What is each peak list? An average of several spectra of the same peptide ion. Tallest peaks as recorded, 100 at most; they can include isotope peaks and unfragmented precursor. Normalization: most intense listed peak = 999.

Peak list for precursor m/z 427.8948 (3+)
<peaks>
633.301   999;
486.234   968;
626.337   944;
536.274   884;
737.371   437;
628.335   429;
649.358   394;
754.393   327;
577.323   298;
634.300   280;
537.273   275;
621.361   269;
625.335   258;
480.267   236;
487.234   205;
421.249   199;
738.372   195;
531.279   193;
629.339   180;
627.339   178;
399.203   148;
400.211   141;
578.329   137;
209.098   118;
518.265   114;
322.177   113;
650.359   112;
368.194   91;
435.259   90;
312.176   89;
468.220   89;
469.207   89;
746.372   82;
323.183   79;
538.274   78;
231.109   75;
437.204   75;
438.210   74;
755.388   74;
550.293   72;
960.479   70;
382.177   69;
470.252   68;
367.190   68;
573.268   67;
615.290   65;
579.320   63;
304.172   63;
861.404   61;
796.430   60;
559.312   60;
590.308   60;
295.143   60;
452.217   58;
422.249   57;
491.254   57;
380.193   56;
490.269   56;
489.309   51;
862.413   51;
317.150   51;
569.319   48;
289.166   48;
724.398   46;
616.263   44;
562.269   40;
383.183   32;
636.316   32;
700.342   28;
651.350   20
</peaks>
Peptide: HALVDIFSSHR
Confidence: near certain
Competing matches: none in contention
Bonds covered: 8 of 10
Annotated peaks:
312.176,y_2
399.203,y_3
486.234,y_4
633.301,y_5
317.150,y_5++
746.372,y_6
861.404,y_7
960.479,y_8
209.098,b_2
322.177,b_3
421.249,b_4
536.274,b_5
649.358,b_6
796.430,b_7
295.143,y_2-NH3
382.177,y_3-NH3
468.220,y_4-H2O
469.207,y_4-NH3
615.290,y_5-H2O
616.263,y_5-NH3
304.172,b_3-H2O
518.265,b_5-H2O
621.361,a_6
383.183,y_3-NH3 iso1
422.249,b_4 iso1
487.234,y_4 iso1
537.273,b_5 iso1
538.274,b_5 iso2
634.300,y_5 iso1
650.359,b_6 iso1
862.413,y_7 iso1

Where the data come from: In terms of species, the sample is from Zea mays. Peptides were fragmented with CID.